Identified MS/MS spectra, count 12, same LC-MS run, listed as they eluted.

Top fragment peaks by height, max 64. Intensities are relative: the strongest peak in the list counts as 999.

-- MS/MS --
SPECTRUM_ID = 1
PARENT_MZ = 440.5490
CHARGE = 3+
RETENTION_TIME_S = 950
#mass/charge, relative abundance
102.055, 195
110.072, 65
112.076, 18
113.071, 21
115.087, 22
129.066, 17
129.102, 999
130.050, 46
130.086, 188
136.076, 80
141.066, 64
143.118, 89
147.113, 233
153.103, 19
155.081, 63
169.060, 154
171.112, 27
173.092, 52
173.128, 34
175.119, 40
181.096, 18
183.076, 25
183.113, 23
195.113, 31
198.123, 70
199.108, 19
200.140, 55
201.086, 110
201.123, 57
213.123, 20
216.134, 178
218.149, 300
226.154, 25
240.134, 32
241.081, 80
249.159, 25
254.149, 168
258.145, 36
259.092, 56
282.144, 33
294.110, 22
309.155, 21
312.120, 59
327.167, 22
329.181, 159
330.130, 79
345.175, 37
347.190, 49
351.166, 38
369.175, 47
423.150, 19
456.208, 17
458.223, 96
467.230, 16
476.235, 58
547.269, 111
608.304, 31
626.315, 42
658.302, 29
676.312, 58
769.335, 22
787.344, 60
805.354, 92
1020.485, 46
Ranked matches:
1. EGISKEEAEEAK - almost certain, 99%
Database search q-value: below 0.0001
Protein match: Large ribosomal subunit protein bL12 (rplL, A0A0B6AB14)
Species: Priestia megaterium
Residues the ladder does not order: E1-I3
Fragment annotation: a1 = 102.055 | y1-H2O = 129.102 | y1-NH3 = 130.086 | int. GI-CO = 143.118 | y1 = 147.113 | b2-H2O = 169.060 | int. GI = 171.112 | int. EA-CO = 173.092 | int. EA-H2O = 183.076 | int. SK-H2O = 198.123 | y2-H2O = 200.140 | int. EA = 201.086 | y2-NH3 = 201.123 | int. SK = 216.134 | y2 = 218.149 | int. EE-H2O = 241.081 | b5++ = 258.145 | int. EE = 259.092 | b3-H2O = 282.144 | int. EEA-H2O = 312.120 | int. SKE-H2O = 327.167 | y3-H2O = 329.181 | int. EEA = 330.130 | int. SKE = 345.175 | y3 = 347.190 | b4-H2O = 369.175 | y4-H2O = 458.223 | y8++ = 467.230 | y4 = 476.235 | y5 = 547.269 | b6-H2O = 626.315 | y6-H2O = 658.302 | y6 = 676.312 | y7-H2O = 787.344 | y7 = 805.354 | y9 = 1020.485

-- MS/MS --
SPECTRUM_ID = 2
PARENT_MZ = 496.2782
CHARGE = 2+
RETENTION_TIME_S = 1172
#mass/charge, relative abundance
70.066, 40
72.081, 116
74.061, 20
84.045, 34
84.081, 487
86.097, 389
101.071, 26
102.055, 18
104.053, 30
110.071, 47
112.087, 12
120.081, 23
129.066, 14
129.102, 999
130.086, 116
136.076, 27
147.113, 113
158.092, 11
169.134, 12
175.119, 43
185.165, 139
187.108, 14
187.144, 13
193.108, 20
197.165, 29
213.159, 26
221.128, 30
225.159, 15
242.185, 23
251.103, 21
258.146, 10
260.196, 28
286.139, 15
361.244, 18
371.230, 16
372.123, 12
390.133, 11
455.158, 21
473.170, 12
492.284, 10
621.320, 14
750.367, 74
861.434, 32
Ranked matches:
1. LKEEMTLK - almost certain, 99%
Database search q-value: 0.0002
Protein match: GTP cyclohydrolase 1 type 2 homolog (BG04_1529, A0A0B6A8I8)
Species: Priestia megaterium
Residues the ladder does not order: L1-K2
Fragment annotation: imm(T) = 74.061 | imm(E-H2O) = 84.045 | imm(K-NH3) = 84.081 | imm(L/I) = 86.097 | imm(E) = 102.055 | imm(M) = 104.053 | y1-H2O = 129.102 | y1-NH3 = 130.086 | y1 = 147.113 | b2-NH3 = 225.159 | b2 = 242.185 | y2 = 260.196 | y3 = 361.244 | b3 = 371.230 | int. EEM-H2O = 372.123 | int. EEM = 390.133 | y4 = 492.284 | y5 = 621.320 | y6 = 750.367 | y7-NH3 = 861.434

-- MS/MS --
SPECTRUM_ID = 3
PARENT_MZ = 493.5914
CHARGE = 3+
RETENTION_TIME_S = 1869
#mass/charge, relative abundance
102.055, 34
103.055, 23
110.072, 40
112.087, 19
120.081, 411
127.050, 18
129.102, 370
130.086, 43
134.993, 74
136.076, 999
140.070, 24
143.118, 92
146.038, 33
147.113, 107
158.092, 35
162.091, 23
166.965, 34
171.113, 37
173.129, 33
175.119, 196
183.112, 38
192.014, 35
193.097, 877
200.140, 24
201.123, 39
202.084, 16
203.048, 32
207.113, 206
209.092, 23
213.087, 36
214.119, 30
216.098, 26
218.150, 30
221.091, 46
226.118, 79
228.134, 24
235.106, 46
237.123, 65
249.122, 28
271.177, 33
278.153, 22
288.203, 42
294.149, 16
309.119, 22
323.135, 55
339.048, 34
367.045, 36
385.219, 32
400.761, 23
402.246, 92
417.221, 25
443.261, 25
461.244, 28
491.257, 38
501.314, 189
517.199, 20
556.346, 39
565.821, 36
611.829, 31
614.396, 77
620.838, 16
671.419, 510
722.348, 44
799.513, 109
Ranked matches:
1. GYETNDKGLVNIR - almost certain, 99%
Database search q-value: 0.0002
Protein match: Uncharacterized protein (BG04_2644, A0A0B6ARA8)
Species: Priestia megaterium
Residues the ladder does not order: G1-Y2, E3-D6
Fragment annotation: imm(E) = 102.055 | imm(R-NH3) = 112.087 | imm(Y) = 136.076 | int. GL-CO = 143.118 | y1-NH3 = 158.092 | int. GL = 171.113 | y1 = 175.119 | a2 = 193.097 | int. NI-CO = 200.140 | int. VN = 214.119 | int. TN = 216.098 | b2 = 221.091 | int. NI = 228.134 | y2-NH3 = 271.177 | y2 = 288.203 | y3-NH3 = 385.219 | y3 = 402.246 | y4 = 501.314 | y5 = 614.396 | y11-H2O++ = 620.838 | y6 = 671.419 | y7 = 799.513

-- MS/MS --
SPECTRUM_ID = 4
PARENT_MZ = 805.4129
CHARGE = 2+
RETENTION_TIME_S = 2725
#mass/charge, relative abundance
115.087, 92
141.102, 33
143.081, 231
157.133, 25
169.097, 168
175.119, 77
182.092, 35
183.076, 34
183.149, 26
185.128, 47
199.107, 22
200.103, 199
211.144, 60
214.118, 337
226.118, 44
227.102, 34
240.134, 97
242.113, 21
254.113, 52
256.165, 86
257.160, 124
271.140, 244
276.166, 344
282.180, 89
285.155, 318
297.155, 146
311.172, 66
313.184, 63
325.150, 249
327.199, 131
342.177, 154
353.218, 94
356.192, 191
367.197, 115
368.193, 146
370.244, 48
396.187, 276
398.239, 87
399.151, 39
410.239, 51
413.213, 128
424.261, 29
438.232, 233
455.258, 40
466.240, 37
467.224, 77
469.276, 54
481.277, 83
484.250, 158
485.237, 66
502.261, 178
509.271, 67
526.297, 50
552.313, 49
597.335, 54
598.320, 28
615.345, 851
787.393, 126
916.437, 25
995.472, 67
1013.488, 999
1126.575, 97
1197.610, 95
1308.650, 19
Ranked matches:
1. AAAAQAIPEGDLPETR - almost certain, 99%
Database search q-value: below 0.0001
Protein match: Dihydrolipoamide acetyltransferase component of pyruvate dehydrogenase complex (pdhC, A0A0B6AUJ8)
Species: Priestia megaterium
Residues the ladder does not order: G10-D11, P13-E14
Fragment annotation: a2 = 115.087 | b2 = 143.081 | int. AI-CO = 157.133 | y1 = 175.119 | int. IP-CO = 183.149 | int. AI = 185.128 | int. PE-CO = 199.107 | int. AQ = 200.103 | int. IP = 211.144 | b3 = 214.118 | int. PE = 227.102 | a4 = 257.160 | int. AAQ = 271.140 | y2 = 276.166 | int. AIP = 282.180 | b4 = 285.155 | int. QAI = 313.184 | int. AAAQ = 342.177 | b5-NH3 = 396.187 | int. PEGD = 399.151 | int. QAIP = 410.239 | b5 = 413.213 | b6-H2O = 466.240 | b6-NH3 = 467.224 | b6 = 484.250 | y4-NH3 = 485.237 | y4 = 502.261 | b7 = 597.335 | y5-NH3 = 598.320 | y5 = 615.345 | y7 = 787.393 | y8 = 916.437 | b11 = 995.472 | y9 = 1013.488 | y10 = 1126.575 | y11 = 1197.610 | y12-NH3 = 1308.650

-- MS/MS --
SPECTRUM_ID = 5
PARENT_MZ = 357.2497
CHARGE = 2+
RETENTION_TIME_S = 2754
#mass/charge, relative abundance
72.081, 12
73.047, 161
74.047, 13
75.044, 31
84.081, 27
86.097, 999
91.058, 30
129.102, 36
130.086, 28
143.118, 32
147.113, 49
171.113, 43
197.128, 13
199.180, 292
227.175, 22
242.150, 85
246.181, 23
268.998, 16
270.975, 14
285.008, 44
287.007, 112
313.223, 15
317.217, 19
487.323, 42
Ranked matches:
1. LLGIAVK - highly likely, 95%
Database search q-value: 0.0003
Protein match: Global transcriptional regulator CodY (codY, A0A0B6AJ62)
Species: Priestia megaterium
Residues the ladder does not order: G3-I4
Fragment annotation: imm(V) = 72.081 | imm(K-NH3) = 84.081 | imm(L/I) = 86.097 | y1-H2O = 129.102 | y1-NH3 = 130.086 | int. LG-CO = 143.118 | y1 = 147.113 | int. LG = 171.113 | a2 = 199.180 | b2 = 227.175 | int. GIA = 242.150 | y2 = 246.181 | y3 = 317.217 | y5 = 487.323

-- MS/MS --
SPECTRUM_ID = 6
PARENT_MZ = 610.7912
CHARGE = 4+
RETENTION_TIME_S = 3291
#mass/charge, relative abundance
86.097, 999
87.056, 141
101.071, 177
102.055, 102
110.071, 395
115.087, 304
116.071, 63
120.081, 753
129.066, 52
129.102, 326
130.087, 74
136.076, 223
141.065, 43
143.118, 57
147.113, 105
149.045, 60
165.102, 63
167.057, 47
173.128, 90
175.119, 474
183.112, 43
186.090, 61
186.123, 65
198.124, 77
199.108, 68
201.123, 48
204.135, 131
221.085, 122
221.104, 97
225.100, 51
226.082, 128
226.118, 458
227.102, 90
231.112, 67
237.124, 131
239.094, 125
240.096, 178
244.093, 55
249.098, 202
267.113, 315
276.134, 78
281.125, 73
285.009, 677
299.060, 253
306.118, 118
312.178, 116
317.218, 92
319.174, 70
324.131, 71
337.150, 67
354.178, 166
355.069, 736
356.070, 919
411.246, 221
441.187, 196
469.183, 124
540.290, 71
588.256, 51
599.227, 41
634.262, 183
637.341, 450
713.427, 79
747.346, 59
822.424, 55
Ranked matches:
1. EHGYFIPQQFQNEANPEVHR - almost certain, 99%
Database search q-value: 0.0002
Protein match: Cysteine synthase (cysK, A0A0B6AH14)
Species: Priestia megaterium
Residues the ladder does not order: E1-G3, Y4-F5, P7-E13, A14-N15
Fragment annotation: imm(L/I) = 86.097 | imm(N) = 87.056 | imm(Q) = 101.071 | a1 = 102.055 | imm(H) = 110.071 | imm(F) = 120.081 | imm(Y) = 136.076 | y1 = 175.119 | int. PQ-CO = 198.124 | int. PE-CO = 199.108 | int. NE-H2O = 226.082 | int. PQ = 226.118 | int. PE = 227.102 | int. NE = 244.093 | b2-H2O = 249.098 | int. QF = 276.134 | b3-H2O = 306.118 | y2 = 312.178 | y5++ = 319.174 | b3 = 324.131 | int. PQQ = 354.178 | y3 = 411.246 | b4-H2O = 469.183 | y4 = 540.290 | b5 = 634.262 | y5 = 637.341 | b6 = 747.346 | y7 = 822.424

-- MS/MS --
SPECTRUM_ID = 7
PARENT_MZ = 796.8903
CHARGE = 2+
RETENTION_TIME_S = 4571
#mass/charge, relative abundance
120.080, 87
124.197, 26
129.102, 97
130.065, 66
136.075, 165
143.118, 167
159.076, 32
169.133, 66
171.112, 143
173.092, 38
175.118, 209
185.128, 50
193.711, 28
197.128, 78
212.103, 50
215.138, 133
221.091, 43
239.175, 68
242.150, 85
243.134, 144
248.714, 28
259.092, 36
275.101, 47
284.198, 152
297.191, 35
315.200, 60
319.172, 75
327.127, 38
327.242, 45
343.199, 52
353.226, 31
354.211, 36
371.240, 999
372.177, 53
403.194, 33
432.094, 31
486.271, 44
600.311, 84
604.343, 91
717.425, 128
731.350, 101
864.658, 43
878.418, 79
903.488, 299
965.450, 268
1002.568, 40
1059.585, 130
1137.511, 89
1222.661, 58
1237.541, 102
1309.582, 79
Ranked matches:
1. GLIATGDSFMNDPVR - almost certain, 99%
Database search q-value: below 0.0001
Protein match: 5'-methylthioadenosine/S-adenosylhomocysteine nucleosidase (mtnN, A0A0B6AI71)
Species: Priestia megaterium
Residues the ladder does not order: G1-L2, A4-T5, G6-D7, P13-V14
Fragment annotation: imm(F) = 120.080 | a2 = 143.118 | int. TG = 159.076 | int. PV-CO = 169.133 | b2 = 171.112 | int. AT = 173.092 | y1 = 175.118 | int. IA = 185.128 | int. PV = 197.128 | b3 = 284.198 | int. NDP = 327.127 | int. IATG = 343.199 | y3-H2O = 353.226 | y3-NH3 = 354.211 | y3 = 371.240 | y4 = 486.271 | y5 = 600.311 | y6 = 731.350 | y7 = 878.418 | y8 = 965.450 | y10 = 1137.511 | y12 = 1309.582
Probable co-eluting peptide: IEEYGVGEIATLSGR (2+, m/z 797.41): b2 = 243.134 | y3 = 319.172 | b3 = 372.177 | y6 = 604.343 | y7 = 717.425 | y9 = 903.488 | y11 = 1059.585

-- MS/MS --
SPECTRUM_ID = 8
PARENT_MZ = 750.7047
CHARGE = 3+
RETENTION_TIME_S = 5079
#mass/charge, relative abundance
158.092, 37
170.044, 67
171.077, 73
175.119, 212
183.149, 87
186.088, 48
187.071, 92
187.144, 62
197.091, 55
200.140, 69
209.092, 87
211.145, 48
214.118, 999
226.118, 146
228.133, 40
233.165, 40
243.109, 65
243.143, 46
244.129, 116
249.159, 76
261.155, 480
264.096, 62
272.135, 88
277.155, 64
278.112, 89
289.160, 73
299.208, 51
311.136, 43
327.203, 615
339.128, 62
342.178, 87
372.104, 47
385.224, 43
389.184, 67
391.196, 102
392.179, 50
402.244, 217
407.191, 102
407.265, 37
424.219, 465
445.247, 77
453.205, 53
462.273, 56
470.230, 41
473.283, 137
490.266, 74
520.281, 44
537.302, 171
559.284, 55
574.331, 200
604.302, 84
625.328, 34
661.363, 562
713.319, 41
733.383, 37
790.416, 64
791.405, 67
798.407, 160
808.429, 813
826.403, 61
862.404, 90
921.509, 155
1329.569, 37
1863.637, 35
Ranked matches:
1. VGGQQGEGIESTGEIFSTALNR - almost certain, 99%
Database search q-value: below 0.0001
Protein match: Acceptor oxidoreductase, alpha subunit (BG04_1031, A0A0B6ARH1)
Species: Priestia megaterium
Residues the ladder does not order: V1-G3, G6-G8, E10-E14
Fragment annotation: y1-NH3 = 158.092 | y1 = 175.119 | int. GQ = 186.088 | int. GE = 187.071 | int. LN-CO = 200.140 | b3 = 214.118 | int. LN = 228.133 | int. GGQ = 243.109 | y2-NH3 = 272.135 | y2 = 289.160 | b4 = 342.178 | y3-NH3 = 385.224 | y3 = 402.244 | int. FSTA = 407.191 | b5-NH3 = 453.205 | b5 = 470.230 | y4 = 473.283 | y5 = 574.331 | y6 = 661.363 | b8 = 713.319 | y7-H2O = 790.416 | y7-NH3 = 791.405 | a9 = 798.407 | y7 = 808.429 | b9 = 826.403 | y8 = 921.509 | b14 = 1329.569

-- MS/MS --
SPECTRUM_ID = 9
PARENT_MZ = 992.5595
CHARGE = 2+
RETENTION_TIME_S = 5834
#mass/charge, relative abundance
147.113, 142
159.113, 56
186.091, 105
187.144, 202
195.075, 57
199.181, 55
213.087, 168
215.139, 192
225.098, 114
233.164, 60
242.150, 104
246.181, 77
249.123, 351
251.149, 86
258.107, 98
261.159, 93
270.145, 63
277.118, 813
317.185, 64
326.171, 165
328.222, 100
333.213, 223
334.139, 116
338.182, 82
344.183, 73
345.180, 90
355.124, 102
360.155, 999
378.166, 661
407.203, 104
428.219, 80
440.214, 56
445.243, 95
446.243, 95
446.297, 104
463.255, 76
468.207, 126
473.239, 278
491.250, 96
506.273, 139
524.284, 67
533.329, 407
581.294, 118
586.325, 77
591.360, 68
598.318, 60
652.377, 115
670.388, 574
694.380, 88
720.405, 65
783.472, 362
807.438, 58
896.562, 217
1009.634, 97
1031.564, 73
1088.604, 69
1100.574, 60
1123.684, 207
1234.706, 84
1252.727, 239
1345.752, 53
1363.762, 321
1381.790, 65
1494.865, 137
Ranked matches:
1. FETLLQENLLLHSLSVK - almost certain, 99%
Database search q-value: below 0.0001
Protein match: Isoleucine--tRNA ligase (ileS, A0A0B6AVD3)
Species: Priestia megaterium
Residues the ladder does not order: F1-E2, L5-Q6
Fragment annotation: y1 = 147.113 | int. TL-CO = 187.144 | int. TL = 215.139 | int. HS = 225.098 | int. LQ = 242.150 | y2 = 246.181 | a2 = 249.123 | int. LH = 251.149 | int. QE = 258.107 | b2 = 277.118 | int. ETL-H2O = 326.171 | int. TLL = 328.222 | y3 = 333.213 | int. LHS = 338.182 | int. ETL = 344.183 | b3-H2O = 360.155 | b3 = 378.166 | y4 = 446.297 | a4 = 463.255 | b4-H2O = 473.239 | b4 = 491.250 | y5 = 533.329 | b5-H2O = 586.325 | y6-H2O = 652.377 | y6 = 670.388 | y7 = 783.472 | y8 = 896.562 | y9 = 1009.634 | y10 = 1123.684 | y11-H2O = 1234.706 | y11 = 1252.727 | y12-NH3 = 1363.762

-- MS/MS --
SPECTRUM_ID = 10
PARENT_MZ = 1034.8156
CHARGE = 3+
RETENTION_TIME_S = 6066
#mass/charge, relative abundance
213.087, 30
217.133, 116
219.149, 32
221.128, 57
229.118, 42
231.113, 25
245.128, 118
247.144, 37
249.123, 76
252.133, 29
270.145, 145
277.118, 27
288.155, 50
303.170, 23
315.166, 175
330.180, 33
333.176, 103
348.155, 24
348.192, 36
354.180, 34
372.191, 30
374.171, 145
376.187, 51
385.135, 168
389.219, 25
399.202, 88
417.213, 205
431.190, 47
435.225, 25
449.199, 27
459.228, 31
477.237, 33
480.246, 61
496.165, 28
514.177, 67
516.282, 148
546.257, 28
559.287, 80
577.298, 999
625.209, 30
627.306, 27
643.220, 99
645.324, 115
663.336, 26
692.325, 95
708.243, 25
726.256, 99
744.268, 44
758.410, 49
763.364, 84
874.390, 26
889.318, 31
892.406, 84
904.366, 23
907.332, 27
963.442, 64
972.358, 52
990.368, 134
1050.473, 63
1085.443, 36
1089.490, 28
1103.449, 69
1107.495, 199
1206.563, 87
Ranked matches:
1. SVTFVELPDGDEETYTIVGSAEADPFEGK - highly likely, 90%
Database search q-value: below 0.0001
Protein match: Transcription elongation factor GreA (greA, A0A0B6A9Y6)
Species: Priestia megaterium
Residues the ladder does not order: S1-T3, V5-E6, L7-I17, E27-K29
Fragment annotation: int. PD = 213.087 | int. PF-CO = 217.133 | int. FV-CO = 219.149 | int. TF-CO = 221.128 | int. VE = 229.118 | int. TF-H2O = 231.113 | int. PF = 245.128 | int. FV = 247.144 | int. TF = 249.123 | b3-H2O = 270.145 | int. FE = 277.118 | b3 = 288.155 | y3-H2O = 315.166 | int. VTF-H2O = 330.180 | y3 = 333.176 | int. VTF = 348.192 | int. PFE = 374.171 | int. FVE = 376.187 | int. PDGD = 385.135 | b4-H2O = 417.213 | int. ADPF = 431.190 | b4 = 435.225 | int. TFVE = 477.237 | y4 = 480.246 | int. PDGDE = 514.177 | b5-H2O = 516.282 | y5-H2O = 559.287 | y5 = 577.298 | int. PDGDEE = 643.220 | b6-H2O = 645.324 | b6 = 663.336 | y6 = 692.325 | b7-H2O = 758.410 | y7 = 763.364 | y8-H2O = 874.390 | y8 = 892.406 | y9 = 963.442 | y10 = 1050.473 | y11-H2O = 1089.490 | y11 = 1107.495 | y12 = 1206.563

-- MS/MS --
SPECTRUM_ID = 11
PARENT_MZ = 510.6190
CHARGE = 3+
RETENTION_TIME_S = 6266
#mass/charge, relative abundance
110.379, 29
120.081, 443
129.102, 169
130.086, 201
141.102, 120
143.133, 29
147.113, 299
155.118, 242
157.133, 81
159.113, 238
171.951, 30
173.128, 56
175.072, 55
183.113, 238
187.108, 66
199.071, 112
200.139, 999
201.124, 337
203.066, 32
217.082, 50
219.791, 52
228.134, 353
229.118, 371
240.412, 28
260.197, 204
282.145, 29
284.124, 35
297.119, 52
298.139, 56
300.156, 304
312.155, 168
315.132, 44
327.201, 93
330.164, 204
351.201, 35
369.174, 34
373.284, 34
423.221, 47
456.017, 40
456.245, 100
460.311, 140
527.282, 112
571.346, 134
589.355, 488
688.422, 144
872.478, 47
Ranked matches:
1. NIVEALDSVESLIK - almost certain, 99%
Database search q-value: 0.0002
Protein match: DNA-directed DNA polymerase (dnaX, A0A0B6A9V0)
Species: Priestia megaterium
Residues the ladder does not order: N1-I2, L6-S8
Fragment annotation: y1-H2O = 129.102 | y1-NH3 = 130.086 | y1 = 147.113 | int. SV-CO = 159.113 | int. SL-CO = 173.128 | int. DS-CO = 175.072 | int. SL-H2O = 183.113 | int. SV = 187.108 | int. ES-H2O = 199.071 | a2 = 200.139 | int. SL = 201.124 | int. DS = 203.066 | int. ES = 217.082 | b2 = 228.134 | int. VE = 229.118 | y2 = 260.197 | int. VEA-H2O = 282.145 | int. VEA = 300.156 | int. ESL-H2O = 312.155 | b3 = 327.201 | int. ESL = 330.164 | y3 = 373.284 | b4 = 456.245 | y4 = 460.311 | b5 = 527.282 | y5-H2O = 571.346 | y5 = 589.355 | y6 = 688.422 | y8-H2O = 872.478

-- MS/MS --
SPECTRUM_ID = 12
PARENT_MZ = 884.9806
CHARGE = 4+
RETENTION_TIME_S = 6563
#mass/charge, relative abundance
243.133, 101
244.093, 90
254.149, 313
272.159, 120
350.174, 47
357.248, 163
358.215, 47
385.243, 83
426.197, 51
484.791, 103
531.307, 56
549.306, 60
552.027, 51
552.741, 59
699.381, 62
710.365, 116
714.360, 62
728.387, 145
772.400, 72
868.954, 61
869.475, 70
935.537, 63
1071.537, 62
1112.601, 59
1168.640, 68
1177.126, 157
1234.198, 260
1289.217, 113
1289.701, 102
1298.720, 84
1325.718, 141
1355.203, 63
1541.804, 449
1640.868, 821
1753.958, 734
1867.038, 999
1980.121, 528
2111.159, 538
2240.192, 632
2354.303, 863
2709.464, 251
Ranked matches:
1. LSAISGEGIDQLLEMILLVSEVEELKANPNRR - almost certain, 99%
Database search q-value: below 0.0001
Protein match: Translation initiation factor IF-2 (infB, A0A0B6AWK9)
Species: Priestia megaterium
Residues the ladder does not order: L1-A3, S5-I9, D10-Q11, S20-E21, V22-E23, L25-K26, A27-R32
Fragment annotation: y6+++ = 243.133 | int. DQ = 244.093 | b3-H2O = 254.149 | b3 = 272.159 | a4 = 357.248 | int. MIL = 358.215 | b4 = 385.243 | y8++ = 484.791 | y9++ = 549.306 | y6-NH3 = 710.365 | y15-NH3++ = 868.954 | b11 = 1071.537 | y20-NH3++ = 1168.640 | y20++ = 1177.126 | y22-NH3++ = 1289.217 | y11 = 1325.718 | y13 = 1541.804 | y14 = 1640.868 | y15 = 1753.958 | y16 = 1867.038 | y17 = 1980.121 | y18 = 2111.159 | y19 = 2240.192 | y23 = 2709.464

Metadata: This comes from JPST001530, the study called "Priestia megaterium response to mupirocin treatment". Organism of origin: Priestia megaterium NBRC 15308 = ATCC 14581. Proteomic analysis of Priestia megaterium cells on a Q Exactive mass spectrometer. The sample: strain: NBRC 15308 (ATCC 14581). For digestion, trypsin was used. Which instrument? Q Exactive.